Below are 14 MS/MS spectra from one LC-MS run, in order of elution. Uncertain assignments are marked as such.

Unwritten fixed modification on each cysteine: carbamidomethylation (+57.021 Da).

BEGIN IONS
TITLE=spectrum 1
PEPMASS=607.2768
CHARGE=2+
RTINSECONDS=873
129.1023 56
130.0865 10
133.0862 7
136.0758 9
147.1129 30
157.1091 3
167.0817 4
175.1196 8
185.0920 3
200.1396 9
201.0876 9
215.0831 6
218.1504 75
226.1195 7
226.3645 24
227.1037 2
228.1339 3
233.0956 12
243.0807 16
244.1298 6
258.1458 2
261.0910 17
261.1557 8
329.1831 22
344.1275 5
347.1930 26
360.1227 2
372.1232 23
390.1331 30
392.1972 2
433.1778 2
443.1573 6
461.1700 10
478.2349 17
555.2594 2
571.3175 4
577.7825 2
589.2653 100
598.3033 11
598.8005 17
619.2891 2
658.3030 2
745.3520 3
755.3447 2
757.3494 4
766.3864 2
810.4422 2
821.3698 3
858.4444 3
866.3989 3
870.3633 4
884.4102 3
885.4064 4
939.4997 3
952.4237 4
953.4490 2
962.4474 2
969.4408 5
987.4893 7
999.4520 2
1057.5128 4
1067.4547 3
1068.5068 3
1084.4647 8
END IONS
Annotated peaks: 129.1023: y1-H2O+ | 130.0865: y1-NH3+ | 136.0758: imm Y | 147.1129: y1+ | 258.1458: b2+ | 329.1831: b3+ | 1067.4547: b9+
Proposed sequence: KEAEEEYGMK
Certainty: 40%
Close rivals: something unlisted (60%)
Further peaks fit a co-eluting peptide: KDVDEAYMNK, charge 2, m/z 606.78; its peaks: 244.1298: b2+ | 261.1557: y2+ | 392.1972: y3+ | 555.2594: y4+ | 658.3030: b6+ | 755.3447: y6+ | 821.3698: b7+ | 870.3633: y7+ | 969.4408: y8+ | 1084.4647: y9+

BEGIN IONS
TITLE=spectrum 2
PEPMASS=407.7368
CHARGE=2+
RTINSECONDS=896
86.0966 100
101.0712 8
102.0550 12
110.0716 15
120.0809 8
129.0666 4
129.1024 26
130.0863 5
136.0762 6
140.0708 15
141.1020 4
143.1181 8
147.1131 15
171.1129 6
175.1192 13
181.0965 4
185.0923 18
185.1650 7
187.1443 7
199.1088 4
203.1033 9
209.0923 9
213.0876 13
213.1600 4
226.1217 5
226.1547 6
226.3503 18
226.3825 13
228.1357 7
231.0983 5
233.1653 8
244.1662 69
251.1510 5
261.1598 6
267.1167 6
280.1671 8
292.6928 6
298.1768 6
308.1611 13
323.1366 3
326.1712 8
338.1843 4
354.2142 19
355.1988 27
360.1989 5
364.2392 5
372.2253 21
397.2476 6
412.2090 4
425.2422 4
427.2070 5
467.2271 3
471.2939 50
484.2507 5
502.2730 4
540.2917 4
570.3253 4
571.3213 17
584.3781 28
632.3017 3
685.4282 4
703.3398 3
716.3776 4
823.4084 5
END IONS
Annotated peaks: 86.0966: imm L/I | 101.0712: imm Q | 102.0550: a1+ | 129.1024: y1-H2O+ | 130.0863: y1-NH3+ | 147.1131: y1+ | 185.1650: int(IV-CO) | 203.1033: a2+ | 213.0876: b2-H2O+ | 213.1600: int(IV) | 226.1547: y2-H2O+ | 228.1357: int(VQ) | 231.0983: b2+ | 244.1662: y2+ | 292.6928: y5++ | 326.1712: b3-H2O+ | 354.2142: y3-H2O+ | 355.1988: y3-NH3+ | 372.2253: y3+ | 425.2422: b4-H2O+ | 471.2939: y4+ | 584.3781: y5+ | 685.4282: y6+
Proposed sequence: ETIVQPK
Certainty: 99%
Modified residues: none
Bonds covered: 6 of 6

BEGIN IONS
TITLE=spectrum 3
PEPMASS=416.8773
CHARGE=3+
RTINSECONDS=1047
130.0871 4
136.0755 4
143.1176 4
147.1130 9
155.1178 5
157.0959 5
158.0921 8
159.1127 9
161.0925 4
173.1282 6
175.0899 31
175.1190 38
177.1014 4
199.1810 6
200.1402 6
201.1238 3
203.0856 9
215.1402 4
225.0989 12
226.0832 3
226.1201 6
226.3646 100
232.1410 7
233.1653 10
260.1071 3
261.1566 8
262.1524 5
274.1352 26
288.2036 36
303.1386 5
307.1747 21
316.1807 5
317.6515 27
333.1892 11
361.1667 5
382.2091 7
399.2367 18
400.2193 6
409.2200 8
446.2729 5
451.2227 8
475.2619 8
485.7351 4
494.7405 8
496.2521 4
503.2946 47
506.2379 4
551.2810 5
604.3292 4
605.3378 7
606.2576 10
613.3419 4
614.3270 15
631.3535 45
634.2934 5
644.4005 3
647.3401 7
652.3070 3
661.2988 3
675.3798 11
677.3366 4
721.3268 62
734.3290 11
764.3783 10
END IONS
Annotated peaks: 130.0871: y1-NH3+ | 147.1130: y1+ | 233.1653: a2+ | 261.1566: b2+ | 451.2227: y8++ | 485.7351: b9-H2O++ | 494.7405: b9++ | 551.2810: y10++ | 764.3783: y7+
Proposed sequence: FLSHSTDSLNK
Certainty: 90%
Modified residues: none
Bonds covered: 6 of 10
Protein's organism: Homo sapiens

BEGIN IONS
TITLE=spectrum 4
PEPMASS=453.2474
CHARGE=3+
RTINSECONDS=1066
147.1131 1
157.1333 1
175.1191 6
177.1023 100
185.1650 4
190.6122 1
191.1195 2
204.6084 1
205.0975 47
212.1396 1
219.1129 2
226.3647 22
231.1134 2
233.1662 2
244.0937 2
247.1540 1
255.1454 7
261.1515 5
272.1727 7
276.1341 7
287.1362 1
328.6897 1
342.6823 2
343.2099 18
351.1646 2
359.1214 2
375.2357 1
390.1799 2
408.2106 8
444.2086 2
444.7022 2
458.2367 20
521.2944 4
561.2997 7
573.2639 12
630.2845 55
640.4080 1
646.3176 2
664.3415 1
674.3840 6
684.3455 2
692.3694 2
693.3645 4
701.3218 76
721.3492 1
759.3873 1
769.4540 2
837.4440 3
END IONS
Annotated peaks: 175.1191: y1+ | 204.6084: b3++ | 261.1515: b4++ | 328.6897: y6-H2O++ | 342.6823: b5++ | 375.2357: y3+ | 408.2106: b3+ | 521.2944: b4+ | 561.2997: y5+ | 674.3840: y6+ | 837.4440: y7+
Proposed sequence: RNHLYLGETVR
Certainty: 90%
Modified residues: none
Bonds covered: 6 of 10
Protein's organism: Homo sapiens

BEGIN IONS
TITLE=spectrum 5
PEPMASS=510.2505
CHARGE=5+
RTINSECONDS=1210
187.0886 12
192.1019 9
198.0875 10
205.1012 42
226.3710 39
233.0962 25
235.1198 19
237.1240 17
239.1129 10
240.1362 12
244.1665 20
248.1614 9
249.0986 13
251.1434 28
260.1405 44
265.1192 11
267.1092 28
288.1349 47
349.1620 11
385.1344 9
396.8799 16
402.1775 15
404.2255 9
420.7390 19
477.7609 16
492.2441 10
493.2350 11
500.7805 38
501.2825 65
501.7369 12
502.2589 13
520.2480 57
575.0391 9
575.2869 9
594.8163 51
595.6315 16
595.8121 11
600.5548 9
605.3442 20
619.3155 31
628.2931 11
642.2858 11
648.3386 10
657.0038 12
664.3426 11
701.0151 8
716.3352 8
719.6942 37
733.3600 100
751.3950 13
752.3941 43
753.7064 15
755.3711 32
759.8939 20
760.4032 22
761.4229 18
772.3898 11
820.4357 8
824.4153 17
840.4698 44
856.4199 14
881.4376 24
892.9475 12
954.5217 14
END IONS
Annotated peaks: 205.1012: a2+ | 233.0962: b2+ | 251.1434: y5++ | 349.1620: int(PHN) | 396.8799: y11+++ | 404.2255: y4+ | 420.7390: y8++ | 477.7609: y9++ | 501.2825: y5+ | 594.8163: y11++ | 595.6315: y17+++ | 619.3155: y18+++ | 657.0038: y19+++ | 719.6942: y21+++ | 759.8939: y15++ | 772.3898: y23+++ | 824.4153: y16++ | 840.4698: y8+ | 892.9475: y17++ | 954.5217: y9+
Proposed sequence: MTGTGMLAHEGSSVPHNPNKPSAAR
Certainty: 99%
Modified residues: none
Bonds covered: 12 of 24
Protein's organism: Homo sapiens

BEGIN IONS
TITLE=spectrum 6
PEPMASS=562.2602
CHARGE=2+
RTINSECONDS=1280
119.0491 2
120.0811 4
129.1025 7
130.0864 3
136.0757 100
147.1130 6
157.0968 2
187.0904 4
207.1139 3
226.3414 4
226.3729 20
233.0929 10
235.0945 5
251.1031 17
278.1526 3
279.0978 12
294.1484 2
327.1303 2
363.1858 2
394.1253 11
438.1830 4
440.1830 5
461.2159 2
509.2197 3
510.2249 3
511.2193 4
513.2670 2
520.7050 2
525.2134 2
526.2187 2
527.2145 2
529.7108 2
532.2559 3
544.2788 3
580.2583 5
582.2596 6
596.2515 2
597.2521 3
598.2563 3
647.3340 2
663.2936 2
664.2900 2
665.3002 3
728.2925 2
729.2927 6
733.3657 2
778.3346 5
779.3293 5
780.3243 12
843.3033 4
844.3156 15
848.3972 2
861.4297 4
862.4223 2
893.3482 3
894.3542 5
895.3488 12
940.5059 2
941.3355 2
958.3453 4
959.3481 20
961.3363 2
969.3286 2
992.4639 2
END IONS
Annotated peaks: 129.1025: y1-H2O+ | 130.0864: y1-NH3+ | 147.1130: y1+ | 235.0945: a2+ | 363.1858: y3+ | 733.3657: y6+ | 861.4297: y7+ | 992.4639: y8+
Proposed sequence: MMQEQITDK
Certainty: 90%
Modified residues: none
Bonds covered: 5 of 8
Protein's organism: Homo sapiens
Further peaks fit a co-eluting peptide: YDDM[+15.9949]AACMK, charge 2, m/z 560.71; its peaks: 278.1526: y2+ | 279.0978: b2+ | 394.1253: b3+ | 438.1830: y3+ | 509.2197: y4+ | 580.2583: y5+

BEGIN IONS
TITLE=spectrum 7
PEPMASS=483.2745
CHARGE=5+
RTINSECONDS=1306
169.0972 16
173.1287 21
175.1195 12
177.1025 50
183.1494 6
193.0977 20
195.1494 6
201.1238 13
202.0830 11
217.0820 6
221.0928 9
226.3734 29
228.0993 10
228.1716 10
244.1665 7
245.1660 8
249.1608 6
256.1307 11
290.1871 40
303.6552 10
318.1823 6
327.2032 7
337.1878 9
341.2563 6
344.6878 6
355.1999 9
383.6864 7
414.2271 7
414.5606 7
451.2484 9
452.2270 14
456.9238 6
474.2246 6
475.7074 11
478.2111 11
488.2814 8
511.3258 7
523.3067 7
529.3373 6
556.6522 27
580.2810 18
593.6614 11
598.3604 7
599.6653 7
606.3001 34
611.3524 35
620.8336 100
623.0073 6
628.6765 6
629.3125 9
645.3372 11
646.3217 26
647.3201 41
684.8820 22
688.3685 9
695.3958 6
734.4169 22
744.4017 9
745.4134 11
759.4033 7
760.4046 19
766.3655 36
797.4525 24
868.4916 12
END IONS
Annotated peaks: 175.1195: y1+ | 341.2563: b3+ | 414.2271: y11+++ | 414.5606: y11+++ isotope | 456.9238: y12+++ | 511.3258: b5-H2O+ | 529.3373: b5+ | 556.6522: y15+++ | 598.3604: b6-H2O+ | 599.6653: y16+++ | 620.8336: y11++ | 628.6765: y17+++ | 684.8820: y12++ | 734.4169: y13++ | 745.4134: b7+
Proposed sequence: KIVTSSETVVKPMTRPQAVNAR
Certainty: 90%
Modified residues: none
Bonds covered: 8 of 21
Protein's organism: Homo sapiens

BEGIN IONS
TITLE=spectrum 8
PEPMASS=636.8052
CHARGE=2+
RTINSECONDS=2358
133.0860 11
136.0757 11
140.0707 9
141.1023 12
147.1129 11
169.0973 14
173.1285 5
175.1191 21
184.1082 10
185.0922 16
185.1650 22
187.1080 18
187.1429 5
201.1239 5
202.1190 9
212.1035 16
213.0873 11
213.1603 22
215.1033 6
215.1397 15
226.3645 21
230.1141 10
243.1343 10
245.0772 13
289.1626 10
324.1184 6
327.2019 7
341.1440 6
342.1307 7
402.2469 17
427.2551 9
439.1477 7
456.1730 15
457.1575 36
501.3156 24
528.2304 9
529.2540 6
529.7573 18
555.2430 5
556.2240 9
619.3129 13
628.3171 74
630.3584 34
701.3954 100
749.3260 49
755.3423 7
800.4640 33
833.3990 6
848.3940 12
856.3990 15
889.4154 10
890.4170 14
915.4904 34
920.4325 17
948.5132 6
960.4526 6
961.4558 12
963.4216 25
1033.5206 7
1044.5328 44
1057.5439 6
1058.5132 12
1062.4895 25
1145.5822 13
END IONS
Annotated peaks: 136.0757: imm Y | 175.1191: y1+ | 755.3423: y6+ | 848.3940: b8+ | 856.3990: y7+
Proposed sequence: MATITMQAYSR
Certainty: 90%
Modified residues: none
Bonds covered: 4 of 10
Protein's organism: Homo sapiens

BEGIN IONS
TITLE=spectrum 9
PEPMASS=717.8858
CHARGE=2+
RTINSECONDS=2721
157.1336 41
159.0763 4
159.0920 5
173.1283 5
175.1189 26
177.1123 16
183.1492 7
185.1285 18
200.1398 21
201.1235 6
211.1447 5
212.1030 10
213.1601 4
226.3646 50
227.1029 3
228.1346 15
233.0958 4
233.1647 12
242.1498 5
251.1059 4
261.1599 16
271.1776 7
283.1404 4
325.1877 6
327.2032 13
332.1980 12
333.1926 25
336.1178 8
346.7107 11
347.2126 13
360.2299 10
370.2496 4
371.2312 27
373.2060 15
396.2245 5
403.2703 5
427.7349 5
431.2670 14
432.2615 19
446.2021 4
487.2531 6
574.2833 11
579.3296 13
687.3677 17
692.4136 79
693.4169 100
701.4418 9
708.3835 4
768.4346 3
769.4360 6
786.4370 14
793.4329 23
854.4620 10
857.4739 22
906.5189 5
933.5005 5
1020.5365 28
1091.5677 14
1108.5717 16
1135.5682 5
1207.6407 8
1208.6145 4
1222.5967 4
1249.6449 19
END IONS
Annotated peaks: 157.1336: a2+ | 185.1285: b2+ | 242.1498: b3+ | 325.1877: b4-H2O+ | 371.2312: int(AVLS) | 373.2060: y3+ | 396.2245: b5-H2O+ | 487.2531: y4+ | 574.2833: y5+ | 687.3677: y6+ | 708.3835: precursor-H2O++ | 786.4370: y7+ | 857.4739: y8+ | 1020.5365: y9+ | 1091.5677: y10+ | 1249.6449: y12+
Proposed sequence: AIGTAYAVLSNPEK with an M+1 precursor
Certainty: 90%
Modified residues: none
Bonds covered: 10 of 13

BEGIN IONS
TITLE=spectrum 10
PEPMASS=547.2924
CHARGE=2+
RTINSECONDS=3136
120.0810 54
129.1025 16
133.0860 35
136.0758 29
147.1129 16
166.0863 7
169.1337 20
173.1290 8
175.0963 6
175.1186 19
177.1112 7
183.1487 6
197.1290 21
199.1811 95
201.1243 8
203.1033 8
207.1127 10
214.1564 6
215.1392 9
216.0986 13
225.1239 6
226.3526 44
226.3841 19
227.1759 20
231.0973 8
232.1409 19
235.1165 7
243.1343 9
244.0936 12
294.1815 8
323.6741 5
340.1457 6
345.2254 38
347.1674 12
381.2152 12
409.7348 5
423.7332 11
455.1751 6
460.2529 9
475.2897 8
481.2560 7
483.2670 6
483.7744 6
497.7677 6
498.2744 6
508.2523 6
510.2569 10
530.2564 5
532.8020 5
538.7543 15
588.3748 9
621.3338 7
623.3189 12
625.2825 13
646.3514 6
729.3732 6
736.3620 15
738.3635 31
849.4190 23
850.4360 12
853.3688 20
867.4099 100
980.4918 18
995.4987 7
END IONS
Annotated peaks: 120.0810: imm F | 129.1025: y1-H2O+ | 147.1129: y1+ | 199.1811: a2+ | 227.1759: b2+ | 294.1815: y2+ | 381.2152: y3+ | 510.2569: y4+ | 625.2825: y5+ | 738.3635: y6+ | 867.4099: y7+ | 980.4918: y8+
Proposed sequence: LIELDESFK
Certainty: 99%
Modified residues: none
Bonds covered: 8 of 8
Protein's organism: Homo sapiens

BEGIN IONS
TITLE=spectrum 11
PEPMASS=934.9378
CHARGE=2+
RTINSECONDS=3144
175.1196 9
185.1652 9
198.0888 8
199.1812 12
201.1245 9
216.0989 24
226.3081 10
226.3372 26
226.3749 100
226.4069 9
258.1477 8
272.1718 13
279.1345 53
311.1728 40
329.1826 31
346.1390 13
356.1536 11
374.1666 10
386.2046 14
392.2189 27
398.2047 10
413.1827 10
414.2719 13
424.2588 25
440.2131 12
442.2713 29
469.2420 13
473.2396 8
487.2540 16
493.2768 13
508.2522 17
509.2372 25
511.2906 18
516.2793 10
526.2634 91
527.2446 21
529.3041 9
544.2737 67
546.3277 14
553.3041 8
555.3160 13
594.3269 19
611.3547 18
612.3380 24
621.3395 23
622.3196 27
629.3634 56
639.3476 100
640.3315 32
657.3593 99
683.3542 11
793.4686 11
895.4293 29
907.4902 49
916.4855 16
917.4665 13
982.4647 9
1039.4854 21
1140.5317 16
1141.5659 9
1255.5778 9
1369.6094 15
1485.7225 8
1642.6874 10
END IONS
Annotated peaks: 175.1196: y1+ | 199.1812: a2+ | 272.1718: y2+ | 683.3542: y5+ | 895.4293: y7+ | 982.4647: y8+ | 1039.4854: y9+ | 1140.5317: y10+ | 1255.5778: y11+ | 1369.6094: y12+ | 1642.6874: y15+
Proposed sequence: LLGSENDTGSPDFYTPR
Certainty: 90%
Modified residues: none
Bonds covered: 10 of 16
Protein's organism: Homo sapiens

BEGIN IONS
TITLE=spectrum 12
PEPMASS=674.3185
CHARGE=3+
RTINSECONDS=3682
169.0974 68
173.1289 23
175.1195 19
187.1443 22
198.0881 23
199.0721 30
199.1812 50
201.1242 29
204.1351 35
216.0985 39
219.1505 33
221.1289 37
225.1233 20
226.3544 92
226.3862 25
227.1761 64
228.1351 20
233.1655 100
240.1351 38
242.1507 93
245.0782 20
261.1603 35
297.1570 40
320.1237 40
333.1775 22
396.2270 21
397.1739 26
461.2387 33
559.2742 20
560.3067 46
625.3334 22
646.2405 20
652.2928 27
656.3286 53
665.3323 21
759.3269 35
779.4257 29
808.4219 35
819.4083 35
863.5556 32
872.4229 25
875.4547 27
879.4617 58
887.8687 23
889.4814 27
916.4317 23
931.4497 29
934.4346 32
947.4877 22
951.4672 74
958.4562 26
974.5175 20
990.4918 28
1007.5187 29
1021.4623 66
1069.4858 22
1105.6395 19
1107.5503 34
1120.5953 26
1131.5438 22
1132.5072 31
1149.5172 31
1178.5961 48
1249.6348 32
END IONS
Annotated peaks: 204.1351: y2+ | 242.1507: int(LGA) | 245.0782: b2+ | 333.1775: y3+ | 397.1739: b4-H2O+ | 461.2387: y4+ | 560.3067: y5+ | 759.3269: b7+ | 819.4083: y7+ | 872.4229: b8+ | 916.4317: y8-H2O+ | 934.4346: y8+ | 1021.4623: y9+ | 1132.5072: y10-NH3+ | 1149.5172: y10+
Proposed sequence: EDLGACLLQSDCVVQEGK
Certainty: 99%
Modified residues: only the fixed ones
Bonds covered: 10 of 17
Protein's organism: Homo sapiens

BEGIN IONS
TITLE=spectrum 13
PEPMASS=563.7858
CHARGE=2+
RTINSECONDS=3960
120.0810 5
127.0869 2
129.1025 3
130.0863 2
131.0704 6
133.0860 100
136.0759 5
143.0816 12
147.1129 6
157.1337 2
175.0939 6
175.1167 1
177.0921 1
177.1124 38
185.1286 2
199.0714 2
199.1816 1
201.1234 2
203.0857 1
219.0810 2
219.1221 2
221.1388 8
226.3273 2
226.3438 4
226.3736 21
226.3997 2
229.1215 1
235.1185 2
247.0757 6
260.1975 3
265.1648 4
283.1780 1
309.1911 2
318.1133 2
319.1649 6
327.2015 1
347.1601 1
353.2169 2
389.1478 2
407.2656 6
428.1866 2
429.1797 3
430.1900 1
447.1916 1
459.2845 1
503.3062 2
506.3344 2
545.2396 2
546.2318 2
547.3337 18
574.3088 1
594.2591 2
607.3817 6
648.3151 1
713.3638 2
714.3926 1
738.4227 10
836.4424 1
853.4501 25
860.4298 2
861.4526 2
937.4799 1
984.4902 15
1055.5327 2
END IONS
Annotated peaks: 120.0810: imm F | 129.1025: y1-H2O+ | 130.0863: y1-NH3+ | 143.0816: b2+ | 147.1129: y1+ | 260.1975: y2+ | 318.1133: int(AMD) | 389.1478: b4+ | 407.2656: y3+ | 447.1916: int(DMTV) | 506.3344: y4+ | 607.3817: y5+ | 738.4227: y6+ | 853.4501: y7+ | 984.4902: y8+ | 1055.5327: y9+
Proposed sequence: AAMDMTVFLK
Certainty: 99%
Modified residues: none
Bonds covered: 9 of 9
Protein's organism: Homo sapiens

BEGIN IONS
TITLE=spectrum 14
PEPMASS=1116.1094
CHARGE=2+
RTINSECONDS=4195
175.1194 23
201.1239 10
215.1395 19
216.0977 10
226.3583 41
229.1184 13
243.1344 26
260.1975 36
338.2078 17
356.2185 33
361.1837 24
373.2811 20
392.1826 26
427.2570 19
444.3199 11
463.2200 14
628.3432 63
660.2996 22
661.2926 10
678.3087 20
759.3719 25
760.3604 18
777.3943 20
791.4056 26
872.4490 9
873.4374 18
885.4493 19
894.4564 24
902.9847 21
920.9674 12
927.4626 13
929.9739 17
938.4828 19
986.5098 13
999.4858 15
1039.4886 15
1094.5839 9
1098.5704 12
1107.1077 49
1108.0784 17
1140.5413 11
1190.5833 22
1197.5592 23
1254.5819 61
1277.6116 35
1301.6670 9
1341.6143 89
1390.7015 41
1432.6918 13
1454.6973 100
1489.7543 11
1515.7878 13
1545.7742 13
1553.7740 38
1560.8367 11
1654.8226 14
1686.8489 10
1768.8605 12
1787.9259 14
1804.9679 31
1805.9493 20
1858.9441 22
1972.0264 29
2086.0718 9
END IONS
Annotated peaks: 215.1395: a2+ | 243.1344: b2+ | 260.1975: y2+ | 338.2078: b3-H2O+ | 356.2185: b3+ | 373.2811: y3+ | 427.2570: b4+ | 444.3199: y4+ | 885.4493: b16-H2O++ | 894.4564: b16++ | 902.9847: y16++ | 920.9674: b17-H2O++ | 929.9739: b17++ | 986.5098: b18++ | 1107.1077: precursor-H2O++ | 1515.7878: b13+ | 1560.8367: y14+ | 1686.8489: b15+ | 1804.9679: y16+ | 1858.9441: b17+ | 1972.0264: b18+
Proposed sequence: EILAPFPVRDETFGNTALLK
Certainty: 90%
Modified residues: none
Bonds covered: 9 of 19
Protein's organism: Homo sapiens
Further peaks fit a co-eluting peptide: DLYANTVLSGGTTM[+15.9949]YPGIADR, charge 2, m/z 1116.04; its peaks: 175.1194: y1+ | 229.1184: b2+ | 361.1837: y3+ | 392.1826: b3+ | 463.2200: b4+ | 628.3432: y6+ | 678.3087: b6+ | 791.4056: y7+ | 1039.4886: y9+ | 1140.5413: y10+ | 1197.5592: y11+ | 1254.5819: y12+ | 1341.6143: y13+ | 1454.6973: y14+ | 1553.7740: y15+ | 1654.8226: y16+ | 1768.8605: y17+

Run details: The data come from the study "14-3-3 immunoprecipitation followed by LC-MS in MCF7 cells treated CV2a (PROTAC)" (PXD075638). Organism of origin: Homo sapiens. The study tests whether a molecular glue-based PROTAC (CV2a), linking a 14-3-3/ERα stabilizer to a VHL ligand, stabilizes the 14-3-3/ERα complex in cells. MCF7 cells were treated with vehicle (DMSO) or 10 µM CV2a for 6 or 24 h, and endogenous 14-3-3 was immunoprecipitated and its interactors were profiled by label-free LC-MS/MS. Conditions of this sample: strain: MCF7; material: cells; extract: pan-14-3-3 immunoprecipitation. Enzyme: trypsin. Fragment spectra were generated by HCD and measured on Orbitrap Exploris 480.